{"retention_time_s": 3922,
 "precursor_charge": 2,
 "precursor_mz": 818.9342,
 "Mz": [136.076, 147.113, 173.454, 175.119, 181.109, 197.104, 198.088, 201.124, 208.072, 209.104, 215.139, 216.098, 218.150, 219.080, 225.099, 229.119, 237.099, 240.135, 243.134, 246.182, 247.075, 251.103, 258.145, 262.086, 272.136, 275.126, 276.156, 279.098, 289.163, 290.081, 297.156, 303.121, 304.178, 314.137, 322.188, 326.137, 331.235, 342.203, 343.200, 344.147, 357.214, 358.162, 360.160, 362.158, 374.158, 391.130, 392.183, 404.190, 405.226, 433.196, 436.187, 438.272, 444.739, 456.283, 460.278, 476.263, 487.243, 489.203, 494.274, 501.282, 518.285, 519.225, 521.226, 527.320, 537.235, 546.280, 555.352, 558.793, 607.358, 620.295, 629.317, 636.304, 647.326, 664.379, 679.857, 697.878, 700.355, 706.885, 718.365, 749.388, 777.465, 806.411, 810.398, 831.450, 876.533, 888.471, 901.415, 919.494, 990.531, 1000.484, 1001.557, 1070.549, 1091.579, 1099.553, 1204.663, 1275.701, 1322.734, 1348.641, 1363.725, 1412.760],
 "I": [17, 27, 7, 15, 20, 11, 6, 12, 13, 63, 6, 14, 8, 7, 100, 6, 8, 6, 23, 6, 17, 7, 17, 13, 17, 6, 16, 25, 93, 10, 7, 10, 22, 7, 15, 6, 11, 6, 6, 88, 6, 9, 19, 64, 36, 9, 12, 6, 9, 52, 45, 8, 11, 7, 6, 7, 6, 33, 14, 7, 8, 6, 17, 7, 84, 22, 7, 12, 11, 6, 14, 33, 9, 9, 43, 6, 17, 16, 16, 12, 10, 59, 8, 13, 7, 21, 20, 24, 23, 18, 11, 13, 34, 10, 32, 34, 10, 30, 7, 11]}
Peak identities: 147.113 -> y1 +K, 276.156 -> y2 +E, 436.187 -> y3 +C[Carbamidomethyl], 537.235 -> y4 +T, 636.304 -> y5 +V, 749.388 -> y6 +L, 806.411 -> y7 +G, 919.494 -> y8 +I, 990.531 -> y9 +A, 1091.579 -> y10 +T, 1204.663 -> y11 +L, 1275.701 -> y12 +A, 1412.760 -> y13 +H, 706.885 -> y13(2+), 225.099 -> b2 +SH, 362.158 -> b3 +H, 433.196 -> b4 +A, 546.280 -> b5 +L, 647.326 -> b6 +T, 718.365 -> b7 +A, 831.450 -> b8 +I, 888.471 -> b9 +G, 444.739 -> b9(2+), 1001.557 -> b10 +L, 501.282 -> b10(2+), 258.145 -> y2-H2O, 519.225 -> y4-H2O, 697.878 -> y13-H2O(2+), 344.147 -> b3-H2O, 629.317 -> b6-H2O, 700.355 -> b7-H2O, 197.104 -> a2, 518.285 -> a5, 181.109 -> internal HA-CO, 201.124 -> internal VT, 209.104 -> internal HA, 215.139 -> internal LT, 262.086 -> internal TC[Carbamidomethyl], 275.126 -> internal HH, 290.081 -> internal C[Carbamidomethyl]E, 322.188 -> internal HAL, 343.200 -> internal TAIG, 357.214 -> internal ALTA, 391.130 -> internal TC[Carbamidomethyl]E
Proposed peptide: SHHALTAIGLVTC[Carbamidomethyl]EK, 90%
Monoisotopic mass: 1635.8403 Da
Precursor mass error: +8.3 ppm
Species: Fusobacterium nucleatum
Looks chimeric with: YDLEVVTQERDNR/2 at m/z 818.90, with 175.119 -> y1, 279.098 -> b2, 289.163 -> y2, 392.183 -> b3, 404.190 -> y3, 521.226 -> b4, 620.295 -> b5, 1348.641 -> b11

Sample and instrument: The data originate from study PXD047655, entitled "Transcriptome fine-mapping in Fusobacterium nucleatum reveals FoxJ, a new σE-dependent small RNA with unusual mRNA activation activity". The sample is from Fusobacterium nucleatum subsp. nucleatum ATCC 23726. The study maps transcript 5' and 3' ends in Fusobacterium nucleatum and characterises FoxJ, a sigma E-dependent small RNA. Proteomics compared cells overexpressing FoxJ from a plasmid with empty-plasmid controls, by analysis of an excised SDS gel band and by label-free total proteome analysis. The proteins underwent trypsin digestion. Precursors were fragmented using HCD; instrument: Orbitrap Fusion.